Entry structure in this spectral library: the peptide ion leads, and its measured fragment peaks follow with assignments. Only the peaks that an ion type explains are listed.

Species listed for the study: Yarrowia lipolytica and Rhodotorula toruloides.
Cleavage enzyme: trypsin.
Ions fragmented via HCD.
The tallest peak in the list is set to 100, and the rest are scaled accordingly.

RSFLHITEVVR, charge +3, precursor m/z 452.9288
110.071 50 immonium H
120.080 6 immonium F
175.118 11 y1
257.159 3 y2-NH3
321.179 71 b5²⁺
330.166 3 internal TEV
373.255 10 y3
377.721 9 b6²⁺
391.208 7 b3
419.240 4 b7-H2O²⁺
427.248 7 y7²⁺
428.245 6 b7²⁺
446.925 23 precursor-H2O³⁺
476.297 17 a4
483.761 5 b8-H2O²⁺
492.766 6 b8²⁺
502.298 17 y4
504.292 78 b4
542.301 4 b9²⁺
603.344 100 y5
613.351 7 a5
641.350 53 b5
716.427 48 y6
853.486 4 y7
Reliability: very strong